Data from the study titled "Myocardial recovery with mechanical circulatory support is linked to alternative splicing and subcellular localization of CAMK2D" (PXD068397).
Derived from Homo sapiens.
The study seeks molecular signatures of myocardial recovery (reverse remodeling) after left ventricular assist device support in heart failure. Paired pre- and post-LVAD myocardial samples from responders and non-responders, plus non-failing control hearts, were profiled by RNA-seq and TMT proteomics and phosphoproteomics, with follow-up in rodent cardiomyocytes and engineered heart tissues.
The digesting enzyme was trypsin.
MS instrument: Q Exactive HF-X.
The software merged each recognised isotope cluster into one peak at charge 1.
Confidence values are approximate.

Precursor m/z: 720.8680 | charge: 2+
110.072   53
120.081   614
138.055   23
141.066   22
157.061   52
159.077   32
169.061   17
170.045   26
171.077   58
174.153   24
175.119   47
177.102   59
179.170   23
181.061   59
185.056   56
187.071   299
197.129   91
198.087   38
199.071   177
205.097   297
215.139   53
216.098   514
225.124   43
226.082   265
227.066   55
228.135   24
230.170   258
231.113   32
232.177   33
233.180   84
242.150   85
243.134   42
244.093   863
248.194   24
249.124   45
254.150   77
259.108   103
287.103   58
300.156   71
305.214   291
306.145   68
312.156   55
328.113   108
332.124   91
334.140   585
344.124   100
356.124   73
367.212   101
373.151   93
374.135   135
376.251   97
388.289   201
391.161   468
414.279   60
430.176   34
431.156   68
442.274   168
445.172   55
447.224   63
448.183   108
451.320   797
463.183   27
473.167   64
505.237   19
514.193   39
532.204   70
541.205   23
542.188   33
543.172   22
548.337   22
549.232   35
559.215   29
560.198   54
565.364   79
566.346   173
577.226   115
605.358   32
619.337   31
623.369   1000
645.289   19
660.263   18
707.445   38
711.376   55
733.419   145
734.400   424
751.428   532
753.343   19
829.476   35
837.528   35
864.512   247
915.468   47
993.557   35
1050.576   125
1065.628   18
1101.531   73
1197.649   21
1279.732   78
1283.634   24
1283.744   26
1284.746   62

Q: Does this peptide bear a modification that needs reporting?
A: Yes, as follows: a TMTpro tag on K10.

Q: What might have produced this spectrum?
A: NEFGEIQGDK[+304.2071] (0.99)

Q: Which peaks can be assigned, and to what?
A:
451.320 y1
566.346 y2
623.369 y3
751.428 y4
864.512 y5
993.557 y6
1050.576 y7
1197.649 y8
244.093 b2
391.161 b3
448.183 b4
577.226 b5
548.337 y2-H2O
605.358 y3-H2O
733.419 y4-H2O
734.400 y4-NH3
226.082 b2-H2O
227.066 b2-NH3
373.151 b3-H2O
374.135 b3-NH3
430.176 b4-H2O
431.156 b4-NH3
559.215 b5-H2O
560.198 b5-NH3
216.098 a2
549.232 a5
159.077 internal GE-CO
169.061 internal GE-H2O
177.102 internal FG-CO
187.071 internal GE
205.097 internal FG
215.139 internal EI-CO
225.124 internal EI-H2O
242.150 internal IQ
243.134 internal EI
300.156 internal GEI
334.140 internal EFG
447.224 internal FGEI
463.183 internal EFGE
120.081 imm F
305.214 whole tag

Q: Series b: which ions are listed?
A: b2, b3, b4 and b5.